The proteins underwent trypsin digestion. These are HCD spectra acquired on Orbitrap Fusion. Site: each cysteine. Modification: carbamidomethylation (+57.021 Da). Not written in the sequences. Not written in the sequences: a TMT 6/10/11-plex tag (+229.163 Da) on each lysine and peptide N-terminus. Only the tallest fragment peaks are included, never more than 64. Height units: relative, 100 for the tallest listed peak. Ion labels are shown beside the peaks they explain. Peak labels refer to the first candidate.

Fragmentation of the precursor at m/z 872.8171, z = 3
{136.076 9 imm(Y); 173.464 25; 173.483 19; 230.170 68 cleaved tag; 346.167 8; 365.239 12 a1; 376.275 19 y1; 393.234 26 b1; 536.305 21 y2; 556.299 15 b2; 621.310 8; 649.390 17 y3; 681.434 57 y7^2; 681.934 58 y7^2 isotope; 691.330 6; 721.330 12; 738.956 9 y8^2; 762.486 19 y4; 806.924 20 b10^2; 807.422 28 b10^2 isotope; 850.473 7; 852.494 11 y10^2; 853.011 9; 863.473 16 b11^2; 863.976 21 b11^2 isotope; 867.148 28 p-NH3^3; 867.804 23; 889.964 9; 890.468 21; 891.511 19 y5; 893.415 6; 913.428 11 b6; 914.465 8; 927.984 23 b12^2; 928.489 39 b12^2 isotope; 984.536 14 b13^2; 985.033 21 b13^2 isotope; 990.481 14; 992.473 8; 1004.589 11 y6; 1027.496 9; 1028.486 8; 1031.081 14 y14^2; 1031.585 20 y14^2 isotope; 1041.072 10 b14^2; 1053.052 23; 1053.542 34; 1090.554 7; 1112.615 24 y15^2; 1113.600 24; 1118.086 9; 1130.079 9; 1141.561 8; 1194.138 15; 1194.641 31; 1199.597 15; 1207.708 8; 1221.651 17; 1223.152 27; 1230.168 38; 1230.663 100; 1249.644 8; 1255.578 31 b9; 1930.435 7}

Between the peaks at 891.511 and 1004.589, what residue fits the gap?
It works out to 113.078, which fits leucine or isoleucine (L/I) (residue mass 113.084).

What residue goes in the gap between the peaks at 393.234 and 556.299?
The residue mass of tyrosine (Y) is 163.063, which matches the gap of 163.065.

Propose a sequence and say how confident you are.
YYGGNENIDKIELLCK
Match confidence: firm, 99%

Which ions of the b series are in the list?
b1, b2, b6, b9, b10, b11, b12, b13 and b14.

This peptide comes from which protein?
Serine hydroxymethyltransferase (CHLRE_06g293950v5, A0A2K3DQH9), residues 84 to 99.

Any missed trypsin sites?
n = 1; after K10.